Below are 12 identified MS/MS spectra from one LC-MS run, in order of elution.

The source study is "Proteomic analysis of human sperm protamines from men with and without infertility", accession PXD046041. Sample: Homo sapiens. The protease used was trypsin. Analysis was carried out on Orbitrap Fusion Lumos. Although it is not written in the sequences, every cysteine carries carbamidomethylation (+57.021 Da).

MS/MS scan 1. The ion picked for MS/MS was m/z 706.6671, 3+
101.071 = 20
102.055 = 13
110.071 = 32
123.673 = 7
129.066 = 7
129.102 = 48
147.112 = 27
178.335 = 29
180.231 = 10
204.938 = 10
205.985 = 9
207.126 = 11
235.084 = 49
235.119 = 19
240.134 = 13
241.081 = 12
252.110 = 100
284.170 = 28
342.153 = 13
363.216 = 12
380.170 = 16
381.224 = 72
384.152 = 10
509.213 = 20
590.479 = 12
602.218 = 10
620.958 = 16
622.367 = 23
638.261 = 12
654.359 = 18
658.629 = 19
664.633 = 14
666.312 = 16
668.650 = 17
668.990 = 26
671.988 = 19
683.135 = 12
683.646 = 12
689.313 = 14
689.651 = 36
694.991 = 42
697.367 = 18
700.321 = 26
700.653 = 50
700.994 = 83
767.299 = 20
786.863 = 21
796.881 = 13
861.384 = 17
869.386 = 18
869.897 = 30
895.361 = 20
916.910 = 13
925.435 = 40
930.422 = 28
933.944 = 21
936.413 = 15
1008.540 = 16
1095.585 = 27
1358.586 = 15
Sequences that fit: {"NHQEEEQQSEEKLQPHK": 0.99}
Ion assignments:
* 252.110 = b2
* 700.994 = p-NH3^3
* 381.224 = y3
* 700.653 = p-H2O^3
* 235.084 = b2-NH3
* 129.102 = y1-H2O
* 925.435 = y15-NH3^2
* 110.071 = immonium H
* 284.170 = y2
* 147.112 = y1
* 1095.585 = y9
* 668.990 = y16^3+i
* 622.367 = y5
* 933.944 = y15^2
* 509.213 = b4
* 895.361 = b7
* 101.071 = immonium Q
* 767.299 = b6
* 235.119 = internal PH
* 869.386 = b14^2
* 668.650 = y16^3
* 380.170 = b3
* 1008.540 = y8
* 796.881 = y13-NH3^2
* 102.055 = immonium E
* 363.216 = y3-H2O
* 638.261 = b5
* 207.126 = internal PH-CO
* 384.152 = b6^2

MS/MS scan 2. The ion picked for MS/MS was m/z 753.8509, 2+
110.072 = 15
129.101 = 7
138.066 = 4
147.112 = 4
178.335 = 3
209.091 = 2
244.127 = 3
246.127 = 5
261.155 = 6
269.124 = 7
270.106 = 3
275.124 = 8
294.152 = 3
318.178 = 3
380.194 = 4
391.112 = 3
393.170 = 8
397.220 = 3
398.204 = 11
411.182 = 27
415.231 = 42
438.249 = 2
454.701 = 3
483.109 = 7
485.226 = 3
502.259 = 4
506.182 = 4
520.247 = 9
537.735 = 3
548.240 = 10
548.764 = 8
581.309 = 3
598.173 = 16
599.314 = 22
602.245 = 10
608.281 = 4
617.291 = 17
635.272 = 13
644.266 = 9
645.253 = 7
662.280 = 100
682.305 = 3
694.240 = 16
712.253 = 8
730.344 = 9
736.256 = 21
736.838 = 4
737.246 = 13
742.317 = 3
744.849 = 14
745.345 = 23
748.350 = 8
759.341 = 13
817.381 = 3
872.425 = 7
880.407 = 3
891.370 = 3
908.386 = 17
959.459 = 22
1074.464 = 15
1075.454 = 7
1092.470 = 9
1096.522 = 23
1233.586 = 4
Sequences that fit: {"CLHHSICPSPGNK": 0.99}
Ion assignments:
* 415.231 = y4
* 411.182 = b3
* 745.345 = p-NH3^2
* 1096.522 = y10
* 959.459 = y9
* 599.314 = y6
* 908.386 = b7
* 617.291 = y11^2
* 1074.464 = b9-H2O
* 110.072 = immonium H
* 744.849 = p-H2O^2
* 759.341 = y7
* 635.272 = b5
* 398.204 = y4-NH3
* 548.240 = b4
* 1092.470 = b9
* 520.247 = a4
* 730.344 = b6-H2O
* 748.350 = b6
* 548.764 = y10^2
* 275.124 = internal HH
* 393.170 = b3-H2O
* 269.124 = internal PGN
* 872.425 = y8
* 129.101 = y1-H2O
* 261.155 = y2
* 246.127 = a2
* 1233.586 = y11
* 502.259 = y5
* 608.281 = y11-H2O^2
* 147.112 = y1
* 244.127 = y2-NH3
* 537.735 = b9-H2O^2
* 318.178 = y3
* 454.701 = b7^2
* 742.317 = y7-NH3
* 397.220 = y4-H2O
* 485.226 = y5-NH3
* 581.309 = y6-H2O

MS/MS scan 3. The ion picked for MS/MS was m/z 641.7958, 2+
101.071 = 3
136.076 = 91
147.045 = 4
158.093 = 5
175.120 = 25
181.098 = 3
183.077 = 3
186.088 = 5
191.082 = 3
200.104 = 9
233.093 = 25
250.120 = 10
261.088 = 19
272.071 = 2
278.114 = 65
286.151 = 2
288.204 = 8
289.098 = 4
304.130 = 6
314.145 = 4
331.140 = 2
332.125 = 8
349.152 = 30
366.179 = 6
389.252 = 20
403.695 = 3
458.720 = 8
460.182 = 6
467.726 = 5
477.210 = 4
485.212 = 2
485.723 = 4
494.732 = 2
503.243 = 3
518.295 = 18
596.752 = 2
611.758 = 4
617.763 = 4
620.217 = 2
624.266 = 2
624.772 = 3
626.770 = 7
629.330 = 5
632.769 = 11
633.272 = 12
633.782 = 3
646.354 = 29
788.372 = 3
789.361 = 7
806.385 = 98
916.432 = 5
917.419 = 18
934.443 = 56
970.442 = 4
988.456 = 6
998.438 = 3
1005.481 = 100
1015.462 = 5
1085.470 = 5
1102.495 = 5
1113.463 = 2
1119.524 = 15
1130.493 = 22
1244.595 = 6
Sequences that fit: {"YNAQCQETIR": 0.99}
Ion assignments:
* 1005.481 = y8
* 806.385 = y6
* 136.076 = immonium Y
* 278.114 = b2
* 934.443 = y7
* 349.152 = b3
* 646.354 = y5
* 175.120 = y1
* 389.252 = y3
* 261.088 = b2-NH3
* 917.419 = y7-NH3
* 518.295 = y4
* 1119.524 = y9
* 250.120 = a2
* 200.104 = internal AQ
* 458.720 = y7-H2O^2
* 332.125 = b3-NH3
* 288.204 = y2
* 789.361 = y6-NH3
* 460.182 = b4-NH3
* 988.456 = y8-NH3
* 916.432 = y7-H2O
* 1102.495 = y9-NH3
* 158.093 = y1-NH3
* 629.330 = y5-NH3
* 186.088 = internal NA
* 467.726 = y7^2
* 314.145 = internal NAQ
* 289.098 = internal QC
* 477.210 = b4
* 503.243 = y8^2
* 788.372 = y6-H2O
* 403.695 = y6^2
* 101.071 = immonium Q
* 494.732 = y8-NH3^2
* 620.217 = b5-NH3
* 331.140 = b3-H2O

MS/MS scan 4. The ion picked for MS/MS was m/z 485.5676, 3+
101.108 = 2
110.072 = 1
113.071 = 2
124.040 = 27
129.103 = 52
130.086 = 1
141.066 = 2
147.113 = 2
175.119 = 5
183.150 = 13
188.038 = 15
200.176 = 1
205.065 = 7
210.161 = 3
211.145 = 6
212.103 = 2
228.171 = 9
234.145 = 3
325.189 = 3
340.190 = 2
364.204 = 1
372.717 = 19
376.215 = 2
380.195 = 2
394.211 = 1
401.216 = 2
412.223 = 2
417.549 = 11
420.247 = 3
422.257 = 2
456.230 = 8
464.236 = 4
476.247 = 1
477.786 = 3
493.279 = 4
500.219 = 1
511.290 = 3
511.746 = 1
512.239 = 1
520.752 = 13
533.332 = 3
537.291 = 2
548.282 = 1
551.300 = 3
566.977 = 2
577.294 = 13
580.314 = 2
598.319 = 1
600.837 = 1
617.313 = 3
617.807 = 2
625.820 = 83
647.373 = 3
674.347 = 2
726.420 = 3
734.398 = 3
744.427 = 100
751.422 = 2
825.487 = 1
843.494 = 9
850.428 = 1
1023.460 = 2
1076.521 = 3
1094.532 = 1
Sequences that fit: {"GM[Oxidation]PLECPPRPER": 0.99}
Ion assignments:
* 625.820 = y10^2
* 577.294 = y9^2
* 520.752 = y8^2
* 417.549 = y10^3
* 456.230 = y7^2
* 205.065 = b2
* 175.119 = y1
* 464.236 = p-CH4SO^3
* 617.313 = y10-NH3^2
* 734.398 = y6-NH3
* 401.216 = y3
* 751.422 = y6
* 376.215 = y6^2
* 340.190 = internal PLE
* 141.066 = b2-CH4SO
* 500.219 = internal PLEC
* 512.239 = y8-NH3^2
* 511.746 = y8-H2O^2
Likely interfering peptide: KVPNLSVSK/2 at m/z 486.30, with y1 147.113, b2 228.171, y2 234.145, y4 420.247, y5 533.332, y6 647.373, y7 744.427, b8 825.487, y8 843.494

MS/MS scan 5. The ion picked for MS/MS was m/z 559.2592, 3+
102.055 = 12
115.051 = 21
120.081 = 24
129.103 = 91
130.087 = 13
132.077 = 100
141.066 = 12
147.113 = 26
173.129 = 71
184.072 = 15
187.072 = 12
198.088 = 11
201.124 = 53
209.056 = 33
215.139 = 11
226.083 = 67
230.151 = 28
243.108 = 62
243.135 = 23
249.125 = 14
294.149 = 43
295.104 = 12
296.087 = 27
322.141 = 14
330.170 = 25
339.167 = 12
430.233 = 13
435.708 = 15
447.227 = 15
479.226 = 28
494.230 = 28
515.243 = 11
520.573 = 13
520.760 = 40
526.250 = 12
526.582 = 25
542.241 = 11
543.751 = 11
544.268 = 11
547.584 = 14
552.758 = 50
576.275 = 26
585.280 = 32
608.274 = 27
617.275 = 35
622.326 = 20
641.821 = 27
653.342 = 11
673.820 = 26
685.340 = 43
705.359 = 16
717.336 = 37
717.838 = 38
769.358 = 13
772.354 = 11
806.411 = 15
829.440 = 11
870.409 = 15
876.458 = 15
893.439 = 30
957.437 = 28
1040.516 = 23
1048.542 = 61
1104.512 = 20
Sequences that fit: {"NQSLEFSTM[Oxidation]KAEM[Oxidation]K": 0.99}
Ion assignments:
* 129.103 = y1-H2O
* 226.083 = b2-NH3
* 243.108 = b2
* 552.758 = y9^2
* 685.340 = y12-CH4SO^2
* 294.149 = y2
* 520.760 = y9-CH4SO^2
* 717.838 = y12^2+i
* 717.336 = y12^2
* 617.275 = y10^2
* 585.280 = y10-CH4SO^2
* 893.439 = y8-CH4SO
* 230.151 = y2-CH4SO
* 494.230 = y4
* 479.226 = y8^2
* 957.437 = y8
* 641.821 = y11-CH4SO^2
* 608.274 = y10-H2O^2
* 673.820 = y11^2
* 147.113 = y1
* 120.081 = immonium F
* 1040.516 = y9-CH4SO
* 1104.512 = y9
* 622.326 = y5
* 705.359 = y6-CH4SO
* 435.708 = y7^2
* 806.411 = y7-CH4SO
* 447.227 = y8-CH4SO^2
* 870.409 = y7
* 769.358 = y6
* 130.087 = y1-NH3
* 430.233 = y4-CH4SO
* 102.055 = immonium E
* 543.751 = y9-H2O^2
* 772.354 = y13-H2O^2

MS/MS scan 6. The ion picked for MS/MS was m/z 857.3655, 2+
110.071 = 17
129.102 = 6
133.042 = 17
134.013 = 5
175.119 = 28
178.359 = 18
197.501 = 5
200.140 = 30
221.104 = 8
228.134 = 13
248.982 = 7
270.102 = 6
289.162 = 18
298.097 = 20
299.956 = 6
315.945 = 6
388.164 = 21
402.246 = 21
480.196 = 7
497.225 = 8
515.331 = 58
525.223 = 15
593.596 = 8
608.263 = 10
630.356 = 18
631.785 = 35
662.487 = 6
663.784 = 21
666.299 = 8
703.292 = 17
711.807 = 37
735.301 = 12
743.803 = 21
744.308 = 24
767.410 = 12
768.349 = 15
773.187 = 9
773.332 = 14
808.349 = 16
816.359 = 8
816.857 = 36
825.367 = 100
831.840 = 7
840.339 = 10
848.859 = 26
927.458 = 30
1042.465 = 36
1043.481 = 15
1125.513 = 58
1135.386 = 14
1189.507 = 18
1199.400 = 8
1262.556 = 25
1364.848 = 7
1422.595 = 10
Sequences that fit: {"NLCHM[Oxidation]DCHDLLNR": 0.99}
Ion assignments:
* 825.367 = p-CH4SO^2
* 515.331 = y4
* 1125.513 = y9-CH4SO
* 711.807 = y11-CH4SO^2
* 1042.465 = y8
* 631.785 = y10-CH4SO^2
* 200.140 = a2
* 175.119 = y1
* 848.859 = p-NH3^2
* 744.308 = y11^2+i
* 402.246 = y3
* 743.803 = y11^2
* 663.784 = y10^2
* 388.164 = b3
* 298.097 = internal CH
* 289.162 = y2
* 1189.507 = y9
* 630.356 = y5
* 110.071 = immonium H
* 133.042 = immonium C(cam)
* 525.223 = b4
* 228.134 = b2
* 767.410 = y6
* 608.263 = b5-CH4SO
* 1422.595 = y11-CH4SO
* 497.225 = a4
* 1199.400 = b9
* 270.102 = internal CH-CO

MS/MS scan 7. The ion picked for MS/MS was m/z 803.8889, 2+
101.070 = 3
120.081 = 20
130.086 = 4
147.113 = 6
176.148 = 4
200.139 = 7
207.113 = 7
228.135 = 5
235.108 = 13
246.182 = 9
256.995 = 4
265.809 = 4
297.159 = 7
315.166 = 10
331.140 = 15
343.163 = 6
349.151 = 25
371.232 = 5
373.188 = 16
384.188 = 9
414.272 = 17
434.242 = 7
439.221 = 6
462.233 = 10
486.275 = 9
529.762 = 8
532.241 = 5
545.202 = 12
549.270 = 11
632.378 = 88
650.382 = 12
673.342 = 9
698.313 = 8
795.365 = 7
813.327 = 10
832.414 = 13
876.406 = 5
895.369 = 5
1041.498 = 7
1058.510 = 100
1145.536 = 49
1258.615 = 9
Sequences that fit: {"FSNLSPESQQQDVK": 0.99}
Ion assignments:
* 1058.510 = y9
* 1145.536 = y10
* 349.151 = b3
* 120.081 = immonium F
* 331.140 = b3-H2O
* 832.414 = y7
* 235.108 = b2
* 549.270 = b5
* 462.233 = b4
* 315.166 = internal SNL
* 1258.615 = y11
* 246.182 = y2
* 698.313 = internal PESQQQ
* 529.762 = y9^2
* 1041.498 = y9-NH3
* 795.365 = p-NH3^2
* 434.242 = a4
* 207.113 = a2
* 200.139 = internal NL-CO
* 147.113 = y1
* 343.163 = internal QDV
* 532.241 = b5-NH3
* 228.135 = internal NL
* 130.086 = y1-NH3
* 101.070 = immonium Q

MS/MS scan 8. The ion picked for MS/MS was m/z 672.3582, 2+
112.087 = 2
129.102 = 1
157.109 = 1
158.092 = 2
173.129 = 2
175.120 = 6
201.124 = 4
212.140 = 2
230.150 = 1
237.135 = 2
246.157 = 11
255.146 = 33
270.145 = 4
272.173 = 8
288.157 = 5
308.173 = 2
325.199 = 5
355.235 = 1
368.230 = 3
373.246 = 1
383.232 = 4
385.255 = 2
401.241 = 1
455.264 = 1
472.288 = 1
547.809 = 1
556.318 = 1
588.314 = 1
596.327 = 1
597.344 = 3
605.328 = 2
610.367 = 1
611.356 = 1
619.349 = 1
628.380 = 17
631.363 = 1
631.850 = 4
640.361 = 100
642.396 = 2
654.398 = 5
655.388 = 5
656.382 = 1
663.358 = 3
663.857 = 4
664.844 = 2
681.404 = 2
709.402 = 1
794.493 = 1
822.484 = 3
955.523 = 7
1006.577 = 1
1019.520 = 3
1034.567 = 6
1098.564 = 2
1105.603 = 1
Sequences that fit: {"APRPSSILM[Oxidation]EAR": 0.99}
Ion assignments:
* 640.361 = p-CH4SO^2
* 246.157 = y2
* 955.523 = y9-CH4SO
* 1034.567 = b10-CH4SO
* 175.120 = y1
* 325.199 = b3
* 663.857 = p-H2O^2+i
* 663.358 = p-H2O^2
* 1019.520 = y9
* 822.484 = b8
* 1098.564 = b10
* 681.404 = a7
* 112.087 = immonium R-NH3
* 158.092 = y1-NH3
* 308.173 = b3-NH3
* 588.314 = y10^2
* 157.109 = y1-H2O
* 1105.603 = b11-CH4SO
* 794.493 = a8
* 709.402 = b7
* 556.318 = y10-CH4SO^2

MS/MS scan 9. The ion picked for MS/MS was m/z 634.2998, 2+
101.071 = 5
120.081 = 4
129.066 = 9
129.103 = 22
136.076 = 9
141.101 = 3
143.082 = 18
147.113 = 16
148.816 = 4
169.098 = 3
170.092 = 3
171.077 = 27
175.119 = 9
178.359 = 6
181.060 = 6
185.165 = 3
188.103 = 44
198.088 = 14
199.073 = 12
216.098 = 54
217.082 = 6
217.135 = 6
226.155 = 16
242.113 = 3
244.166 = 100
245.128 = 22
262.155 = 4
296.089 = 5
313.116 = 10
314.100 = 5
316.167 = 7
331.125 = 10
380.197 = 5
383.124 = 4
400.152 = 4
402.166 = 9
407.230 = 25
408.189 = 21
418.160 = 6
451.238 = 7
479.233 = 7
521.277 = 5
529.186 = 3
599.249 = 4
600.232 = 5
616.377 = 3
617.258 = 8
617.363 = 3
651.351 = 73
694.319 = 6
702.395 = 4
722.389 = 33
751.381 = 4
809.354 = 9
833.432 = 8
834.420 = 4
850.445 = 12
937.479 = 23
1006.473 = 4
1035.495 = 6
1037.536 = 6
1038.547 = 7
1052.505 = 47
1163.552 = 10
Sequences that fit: {"NTDSQAPFYPK": 0.99}
Ion assignments:
* 244.166 = y2
* 651.351 = y5
* 216.098 = b2
* 1052.505 = y9
* 188.103 = a2
* 722.389 = y6
* 407.230 = y3
* 937.479 = y8
* 245.128 = internal PF
* 129.103 = y1-H2O
* 408.189 = internal PFY
* 226.155 = y2-H2O
* 147.113 = y1
* 198.088 = b2-H2O
* 199.073 = b2-NH3
* 850.445 = y7
* 331.125 = b3
* 313.116 = b3-H2O
* 136.076 = immonium Y
* 402.166 = internal DSQA
* 617.258 = b6
* 316.167 = internal APF
* 479.233 = internal APFY
* 217.082 = internal TD
* 418.160 = b4
* 217.135 = internal PF-CO
* 600.232 = b6-NH3
* 101.071 = immonium Q
* 314.100 = b3-NH3
* 599.249 = b6-H2O
* 120.081 = immonium F
* 529.186 = b5-NH3
* 141.101 = internal AP-CO
* 169.098 = internal AP

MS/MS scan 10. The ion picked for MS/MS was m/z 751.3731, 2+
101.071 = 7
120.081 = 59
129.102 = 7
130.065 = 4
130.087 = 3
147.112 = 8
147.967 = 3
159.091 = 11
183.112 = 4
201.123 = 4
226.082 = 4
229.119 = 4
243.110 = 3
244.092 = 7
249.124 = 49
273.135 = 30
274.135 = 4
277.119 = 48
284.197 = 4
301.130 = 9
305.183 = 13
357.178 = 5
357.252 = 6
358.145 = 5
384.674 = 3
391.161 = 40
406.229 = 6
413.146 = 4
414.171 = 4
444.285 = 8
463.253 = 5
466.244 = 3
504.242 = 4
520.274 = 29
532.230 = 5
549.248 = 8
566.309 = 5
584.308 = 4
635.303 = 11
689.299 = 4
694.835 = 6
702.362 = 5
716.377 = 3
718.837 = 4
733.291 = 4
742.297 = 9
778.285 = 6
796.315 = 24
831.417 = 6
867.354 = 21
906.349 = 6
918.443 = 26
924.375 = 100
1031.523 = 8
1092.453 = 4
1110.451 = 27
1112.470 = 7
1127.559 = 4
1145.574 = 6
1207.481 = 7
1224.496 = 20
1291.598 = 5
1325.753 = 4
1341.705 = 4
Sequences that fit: {"LDQNLSEEESPIK": 0.90}
Ion assignments:
* 918.443 = y8
* 147.112 = y1
* 444.285 = y4
* 1031.523 = y9
* 129.102 = y1-H2O
* 101.071 = immonium Q
* 357.252 = y3
* 1145.574 = y10
* 694.835 = y12^2
* 831.417 = y7
* 702.362 = y6
* 357.178 = b3
* 229.119 = b2
* 584.308 = b5
* 1127.559 = y10-H2O
* 201.123 = a2
* 130.087 = y1-NH3

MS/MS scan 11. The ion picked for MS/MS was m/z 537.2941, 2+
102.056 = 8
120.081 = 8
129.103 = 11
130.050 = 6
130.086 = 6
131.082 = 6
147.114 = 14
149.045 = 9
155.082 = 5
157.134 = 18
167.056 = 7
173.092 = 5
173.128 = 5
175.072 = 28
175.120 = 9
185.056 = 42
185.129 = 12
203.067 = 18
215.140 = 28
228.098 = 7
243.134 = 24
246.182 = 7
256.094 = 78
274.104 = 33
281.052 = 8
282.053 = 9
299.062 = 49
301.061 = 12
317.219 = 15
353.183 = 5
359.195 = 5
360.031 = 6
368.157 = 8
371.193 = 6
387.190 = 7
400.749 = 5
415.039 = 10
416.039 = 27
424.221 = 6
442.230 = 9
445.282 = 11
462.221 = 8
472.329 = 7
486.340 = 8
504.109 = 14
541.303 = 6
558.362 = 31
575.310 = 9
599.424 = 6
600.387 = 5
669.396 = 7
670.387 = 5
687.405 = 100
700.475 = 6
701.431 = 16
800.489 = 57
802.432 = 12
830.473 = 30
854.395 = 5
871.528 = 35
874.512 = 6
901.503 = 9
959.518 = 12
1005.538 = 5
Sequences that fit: {"DSAIELQAVK": 0.99}
Ion assignments:
* 687.405 = y6
* 256.094 = b3-H2O
* 800.489 = y7
* 185.056 = b2-H2O
* 871.528 = y8
* 274.104 = b3
* 558.362 = y5
* 175.072 = a2
* 215.140 = internal IE-CO
* 243.134 = internal IE
* 203.067 = b2
* 157.134 = internal AI-CO
* 317.219 = y3
* 147.114 = y1
* 185.129 = internal AI
* 445.282 = y4
* 129.103 = y1-H2O
* 442.230 = internal ELQA
* 102.056 = immonium E
* 669.396 = y6-H2O
* 387.190 = b4
* 246.182 = y2
* 130.086 = y1-NH3
* 371.193 = internal ELQ
* 359.195 = a4
* 353.183 = internal ELQ-H2O
* 400.749 = y7^2

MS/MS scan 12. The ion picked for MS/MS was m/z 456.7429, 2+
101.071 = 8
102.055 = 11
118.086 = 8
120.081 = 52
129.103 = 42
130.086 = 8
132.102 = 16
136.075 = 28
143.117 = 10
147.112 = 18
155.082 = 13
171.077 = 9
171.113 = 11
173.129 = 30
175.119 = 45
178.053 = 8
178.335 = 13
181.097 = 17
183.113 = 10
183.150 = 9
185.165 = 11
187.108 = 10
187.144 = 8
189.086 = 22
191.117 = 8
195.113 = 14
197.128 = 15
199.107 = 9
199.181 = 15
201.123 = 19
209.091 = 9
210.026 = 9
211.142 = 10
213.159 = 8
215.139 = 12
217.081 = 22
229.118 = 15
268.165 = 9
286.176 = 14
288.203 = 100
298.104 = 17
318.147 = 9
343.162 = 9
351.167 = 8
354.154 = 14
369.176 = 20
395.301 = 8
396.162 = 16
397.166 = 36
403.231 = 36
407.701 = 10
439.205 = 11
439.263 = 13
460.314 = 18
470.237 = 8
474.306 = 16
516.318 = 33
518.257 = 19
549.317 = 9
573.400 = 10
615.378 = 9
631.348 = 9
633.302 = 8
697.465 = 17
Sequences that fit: {"[Gln->pyro-Glu]-QGEVIDIR": 0.99}
Ion assignments:
* 288.203 = y2
* 175.119 = y1
* 403.231 = y3
* 516.318 = y4
* 298.104 = b3
* 102.055 = immonium E
* 615.378 = y5
* 101.071 = immonium Q